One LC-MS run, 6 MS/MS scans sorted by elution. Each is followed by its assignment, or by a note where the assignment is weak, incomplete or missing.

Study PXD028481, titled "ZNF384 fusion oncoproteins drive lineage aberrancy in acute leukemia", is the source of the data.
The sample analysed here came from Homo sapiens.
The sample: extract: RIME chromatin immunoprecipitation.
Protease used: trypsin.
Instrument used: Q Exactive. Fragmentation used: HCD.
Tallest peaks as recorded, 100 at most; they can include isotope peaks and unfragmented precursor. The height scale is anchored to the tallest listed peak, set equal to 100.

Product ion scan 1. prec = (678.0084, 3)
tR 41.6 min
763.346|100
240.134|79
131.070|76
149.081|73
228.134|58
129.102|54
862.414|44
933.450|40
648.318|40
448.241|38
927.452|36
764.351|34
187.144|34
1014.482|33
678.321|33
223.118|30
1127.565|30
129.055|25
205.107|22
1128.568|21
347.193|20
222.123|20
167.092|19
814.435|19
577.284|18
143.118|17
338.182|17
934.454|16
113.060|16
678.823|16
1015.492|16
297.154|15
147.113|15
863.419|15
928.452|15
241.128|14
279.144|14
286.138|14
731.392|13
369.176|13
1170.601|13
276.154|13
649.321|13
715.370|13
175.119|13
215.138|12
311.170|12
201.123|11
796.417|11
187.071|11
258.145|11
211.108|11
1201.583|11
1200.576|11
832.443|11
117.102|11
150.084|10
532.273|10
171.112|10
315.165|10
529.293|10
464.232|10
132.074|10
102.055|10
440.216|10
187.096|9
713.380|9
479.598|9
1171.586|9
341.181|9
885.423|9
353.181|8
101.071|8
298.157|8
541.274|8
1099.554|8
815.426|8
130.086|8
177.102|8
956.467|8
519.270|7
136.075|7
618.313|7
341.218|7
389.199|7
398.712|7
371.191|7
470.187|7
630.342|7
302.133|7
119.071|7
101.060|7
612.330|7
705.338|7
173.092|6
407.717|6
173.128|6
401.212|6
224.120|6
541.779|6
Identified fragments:
- y1 +K, 147.113
- y8, 862.414
- y9 +A, 933.450
- b2 +TA, 173.092
- b8, 814.435
- b8^2, 407.717
- b11 +DLG, 1099.554
- b12 +A, 1170.601
- y1-H2O, 129.102
- y1-NH3, 130.086
- y3-NH3, 302.133
- y12-H2O, 1200.576
- y16-H2O^2, 815.426
- b8-H2O, 796.417
- b8-H2O^2, 398.712
- b11-H2O^2, 541.274
- b12-NH3^2, 577.284
- b13-H2O^2, 612.330
- b14-NH3^2, 648.318
- imm. Y, 136.075
- b11-H2O^2 iso1, 541.779
- y8 iso1, 863.419
- y9 iso1, 934.454
- y12-H2O iso1, 1201.583
Top hit: TAN(deam)PSKTIDLGAAAHYTGDK (speculative, 25%); alternatively something else (fair, 75%)

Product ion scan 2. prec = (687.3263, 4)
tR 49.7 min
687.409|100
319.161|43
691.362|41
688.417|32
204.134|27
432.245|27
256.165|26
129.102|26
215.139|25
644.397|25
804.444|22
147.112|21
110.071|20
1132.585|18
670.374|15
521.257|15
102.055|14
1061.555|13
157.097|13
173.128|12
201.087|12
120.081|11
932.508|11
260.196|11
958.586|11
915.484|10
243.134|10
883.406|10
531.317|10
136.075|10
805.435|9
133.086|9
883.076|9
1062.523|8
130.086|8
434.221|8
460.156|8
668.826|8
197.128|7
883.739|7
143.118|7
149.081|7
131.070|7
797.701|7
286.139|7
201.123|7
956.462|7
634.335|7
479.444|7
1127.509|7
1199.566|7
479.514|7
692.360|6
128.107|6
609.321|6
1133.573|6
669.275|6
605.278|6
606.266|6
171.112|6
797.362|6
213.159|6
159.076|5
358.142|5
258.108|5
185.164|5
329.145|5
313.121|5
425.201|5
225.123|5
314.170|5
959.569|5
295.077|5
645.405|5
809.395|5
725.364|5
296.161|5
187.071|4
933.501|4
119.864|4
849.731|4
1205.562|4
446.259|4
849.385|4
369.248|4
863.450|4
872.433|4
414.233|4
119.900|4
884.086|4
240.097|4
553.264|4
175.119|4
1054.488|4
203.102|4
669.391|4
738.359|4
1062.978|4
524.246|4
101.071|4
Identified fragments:
- y1 +K, 147.112
- y2 +I, 260.196
- y4 +GE, 446.259
- y5 +Y, 609.321
- y6 +E, 738.359
- y7 +A, 809.395
- y8 +F, 956.462
- y10 +DK, 1199.566
- y11^2 +H, 668.826
- y12^2 +I, 725.364
- y20^3, 797.362
- y22^3 +GV, 849.385
- y23^3 +T, 883.076
- b2 +VT, 201.123
- y1-H2O, 129.102
- y1-NH3, 130.086
- y5-H2O^2, 296.161
- a2, 173.128
- imm. E, 102.055
- imm. H, 110.071
- imm. F, 120.081
- imm. Y, 136.075
- y20^3 iso1, 797.701
- y23^3 iso1, 883.406
- y23^3 iso2, 883.739
Top hit: VTGVHEEATEEDIHDKFAEYGEIK (firm, 99%)

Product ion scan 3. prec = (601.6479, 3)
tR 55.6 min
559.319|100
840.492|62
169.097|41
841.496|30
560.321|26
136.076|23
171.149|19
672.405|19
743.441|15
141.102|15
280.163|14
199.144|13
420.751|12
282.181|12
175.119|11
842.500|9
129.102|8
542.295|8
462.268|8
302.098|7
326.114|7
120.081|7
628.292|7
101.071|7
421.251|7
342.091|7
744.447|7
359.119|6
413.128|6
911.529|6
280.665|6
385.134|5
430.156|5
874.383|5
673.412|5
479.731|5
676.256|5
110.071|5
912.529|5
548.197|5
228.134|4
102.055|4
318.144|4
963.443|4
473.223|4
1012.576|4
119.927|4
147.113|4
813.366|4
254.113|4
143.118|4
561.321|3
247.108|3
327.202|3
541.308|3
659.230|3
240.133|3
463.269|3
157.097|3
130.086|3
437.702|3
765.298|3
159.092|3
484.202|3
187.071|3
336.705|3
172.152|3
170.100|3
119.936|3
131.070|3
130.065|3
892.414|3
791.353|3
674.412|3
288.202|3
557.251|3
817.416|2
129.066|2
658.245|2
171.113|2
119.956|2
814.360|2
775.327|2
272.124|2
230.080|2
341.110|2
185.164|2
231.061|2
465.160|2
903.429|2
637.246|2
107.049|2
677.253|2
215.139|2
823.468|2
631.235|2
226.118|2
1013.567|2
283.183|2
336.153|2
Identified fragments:
- y1 +R, 175.119
- y2 +I, 288.202
- y4 +SS, 462.268
- y5 +P, 559.319
- y5^2, 280.163
- y6 +L, 672.405
- y6^2, 336.705
- y7 +A, 743.441
- y8 +P, 840.492
- y8^2, 420.751
- y9 +A, 911.529
- y10 +T, 1012.576
- b2 +VV, 199.144
- b3 +Q, 327.202
- b5 +N(deam)D, 557.251
- b6 +A, 628.292
- b7 +Y, 791.353
- b9 +TA, 963.443
- y5-H2O, 541.308
- y5-NH3, 542.295
- y8-NH3, 823.468
- a2, 171.149
- internal-AP-CO, 141.102
- internal-AP, 169.097
- internal-DA, 187.071
- internal-VQ, 228.134
- internal-N(deam)D, 231.061
- internal-APA, 240.133
- internal-PSS-H2O, 254.113
- internal-PSS, 272.124
- internal-PAL, 282.181
- internal-N(deam)DA, 302.098
- internal-AYT-H2O, 318.144
- internal-AYT, 336.153
- internal-QN(deam)D, 359.119
- internal-QN(deam)DA, 430.156
- internal-N(deam)DAY, 465.160
- imm. Q, 101.071
- imm. Y, 136.076
- internal-AP iso1, 170.100
- a2 iso1, 172.152
- y5^2 iso1, 280.665
- internal-PAL iso1, 283.183
- y8^2 iso1, 421.251
- y4 iso1, 463.269
- y5 iso1, 560.321
- y5 iso2, 561.321
- y6 iso1, 673.412
- y6 iso2, 674.412
- y7 iso1, 744.447
- y8 iso1, 841.496
- y8 iso2, 842.500
- y9 iso1, 912.529
Top hit: VVQN(deam)DAYTAPALPSSIR (good, 95%)

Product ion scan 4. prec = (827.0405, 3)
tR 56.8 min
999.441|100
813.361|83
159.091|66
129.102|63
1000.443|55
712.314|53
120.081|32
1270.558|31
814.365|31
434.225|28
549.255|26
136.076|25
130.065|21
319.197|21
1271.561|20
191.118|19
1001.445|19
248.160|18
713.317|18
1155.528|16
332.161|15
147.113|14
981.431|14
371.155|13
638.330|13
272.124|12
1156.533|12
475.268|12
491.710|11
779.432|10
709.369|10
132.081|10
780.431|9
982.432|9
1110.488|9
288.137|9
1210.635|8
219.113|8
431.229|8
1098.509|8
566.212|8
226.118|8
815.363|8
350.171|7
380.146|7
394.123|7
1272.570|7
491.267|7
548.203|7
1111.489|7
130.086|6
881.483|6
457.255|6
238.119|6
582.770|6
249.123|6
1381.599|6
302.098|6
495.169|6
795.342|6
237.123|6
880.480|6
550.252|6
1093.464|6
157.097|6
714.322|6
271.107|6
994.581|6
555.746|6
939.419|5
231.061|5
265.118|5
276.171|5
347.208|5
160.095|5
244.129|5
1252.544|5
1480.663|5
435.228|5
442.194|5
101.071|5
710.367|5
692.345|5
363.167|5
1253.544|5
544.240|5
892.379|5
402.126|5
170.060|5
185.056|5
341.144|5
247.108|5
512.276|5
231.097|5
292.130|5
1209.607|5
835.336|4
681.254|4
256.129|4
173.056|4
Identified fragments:
- y1 +K, 147.113
- y2 +T, 248.160
- y3 +A, 319.197
- y4 +D, 434.225
- y5 +D, 549.255
- y6 +Y, 712.314
- y7 +T, 813.361
- y8 +W, 999.441
- y9 +V, 1098.509
- y10 +G, 1155.528
- y11 +D, 1270.558
- b2 +AF, 219.113
- b3 +K, 347.208
- b4 +Q, 475.268
- b5 +Y, 638.330
- b6 +A, 709.369
- b8 +N(deam)D, 939.419
- b10 +NG, 1110.488
- b10^2, 555.746
- b13 +VDG, 1381.599
- b14 +V, 1480.663
- y1-H2O, 129.102
- y1-NH3, 130.086
- y8-H2O, 981.431
- y8-NH3^2, 491.710
- y11-H2O, 1252.544
- b4-H2O, 457.255
- b6-NH3, 692.345
- b10-NH3, 1093.464
- a2, 191.118
- internal-GV, 157.097
- internal-DG, 173.056
- internal-N(deam)D, 231.061
- internal-TY-CO, 237.123
- internal-TY-H2O, 247.108
- internal-TY, 265.118
- internal-GVD, 272.124
- internal-FK, 276.171
- internal-QY, 292.130
- internal-AN(deam)D, 302.098
- internal-QYA, 363.167
- internal-TYD, 380.146
- internal-YDD, 394.123
- internal-N(deam)DNG, 402.126
- internal-TYDD, 495.169
- imm. Q, 101.071
- imm. F, 120.081
- imm. Y, 136.076
- imm. W, 159.091
- imm. W iso1, 160.095
- y4 iso1, 435.228
- b6 iso1, 710.367
- y6 iso1, 713.317
- y6 iso2, 714.322
- y7 iso1, 814.365
- y7 iso2, 815.363
- y8-H2O iso1, 982.432
- y8 iso1, 1000.443
- y8 iso2, 1001.445
- b10 iso1, 1111.489
- y10 iso1, 1156.533
- y11-H2O iso1, 1253.544
- y11 iso1, 1271.561
- y11 iso2, 1272.570
Top hit: AFKQYAN(deam)DNGVDGVWTYDDATK (good, 85%); alternatively AFKQYANDN(deam)GVDGVWTYDDATK (speculative, 10%)

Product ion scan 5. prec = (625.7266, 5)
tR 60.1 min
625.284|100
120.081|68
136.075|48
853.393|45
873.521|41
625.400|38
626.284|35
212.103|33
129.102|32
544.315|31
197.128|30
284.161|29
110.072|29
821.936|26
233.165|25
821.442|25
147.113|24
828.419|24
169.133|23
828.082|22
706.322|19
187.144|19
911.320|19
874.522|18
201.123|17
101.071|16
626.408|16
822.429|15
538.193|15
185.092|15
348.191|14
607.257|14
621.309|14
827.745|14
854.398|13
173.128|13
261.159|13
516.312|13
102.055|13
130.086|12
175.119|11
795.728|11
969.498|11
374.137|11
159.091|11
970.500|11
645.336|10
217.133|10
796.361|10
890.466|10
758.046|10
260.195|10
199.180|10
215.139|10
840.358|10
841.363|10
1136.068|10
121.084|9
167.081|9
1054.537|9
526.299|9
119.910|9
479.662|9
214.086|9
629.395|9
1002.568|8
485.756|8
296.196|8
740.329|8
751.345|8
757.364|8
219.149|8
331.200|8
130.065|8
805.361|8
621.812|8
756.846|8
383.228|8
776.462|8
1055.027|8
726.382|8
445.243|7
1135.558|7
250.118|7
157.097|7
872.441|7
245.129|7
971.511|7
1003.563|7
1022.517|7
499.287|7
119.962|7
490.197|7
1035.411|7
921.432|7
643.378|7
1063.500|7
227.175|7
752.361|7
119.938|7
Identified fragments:
- y1 +K, 147.113
- y2 +L, 260.195
- y4 +QQ, 516.312
- y5 +L, 629.395
- y6 +F, 776.462
- y7 +P, 873.521
- y8 +E, 1002.568
- y13^2, 821.442
- y18^2, 1135.558
- y20^3 +PN, 827.745
- b2 +FL, 261.159
- b3 +S, 348.191
- b4 +P, 445.243
- b5 +V, 544.315
- b6 +V, 643.378
- y1-H2O, 129.102
- y1-NH3, 130.086
- y4-NH3, 499.287
- b5-H2O, 526.299
- a2, 233.165
- internal-SPV, 284.161
- internal-PVV, 296.196
- internal-SPVV, 383.228
- imm. Q, 101.071
- imm. E, 102.055
- imm. H, 110.072
- imm. F, 120.081
- imm. Y, 136.075
- imm. F iso1, 121.084
- y20^3 iso1, 828.082
- y20^3 iso2, 828.419
- y7 iso1, 874.522
- y8 iso1, 1003.563
- y18^2 iso1, 1136.068
Top hit: FLSPVVPNYDNVHPNYHKEPFLQQLK with an M+1 precursor (tentative, 50%); alternatively FLSPVVPNYDN(deam)VHPNYHKEPFLQQLK (speculative, 25%); alternatively FLSPVVPN(deam)YDNVHPNYHKEPFLQQLK (speculative, 10%); alternatively something else (speculative, 15%)

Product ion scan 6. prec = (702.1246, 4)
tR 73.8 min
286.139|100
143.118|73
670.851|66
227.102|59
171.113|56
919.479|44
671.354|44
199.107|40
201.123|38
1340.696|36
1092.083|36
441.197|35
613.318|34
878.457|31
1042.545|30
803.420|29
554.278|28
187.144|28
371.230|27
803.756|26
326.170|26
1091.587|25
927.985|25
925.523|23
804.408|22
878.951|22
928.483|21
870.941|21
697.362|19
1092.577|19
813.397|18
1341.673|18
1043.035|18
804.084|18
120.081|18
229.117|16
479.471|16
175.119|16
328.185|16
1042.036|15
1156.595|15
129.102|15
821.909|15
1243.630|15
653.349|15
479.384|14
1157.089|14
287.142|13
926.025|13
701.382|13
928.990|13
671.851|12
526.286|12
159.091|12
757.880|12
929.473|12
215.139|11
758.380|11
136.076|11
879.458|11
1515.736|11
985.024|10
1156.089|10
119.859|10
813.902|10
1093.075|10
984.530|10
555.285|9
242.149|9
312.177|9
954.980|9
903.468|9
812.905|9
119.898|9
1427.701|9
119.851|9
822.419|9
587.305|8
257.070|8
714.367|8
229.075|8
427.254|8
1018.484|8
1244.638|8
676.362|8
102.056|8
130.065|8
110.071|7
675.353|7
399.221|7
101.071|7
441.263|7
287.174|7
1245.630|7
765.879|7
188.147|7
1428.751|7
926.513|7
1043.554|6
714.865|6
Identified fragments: nothing assigned
Top hit: unknown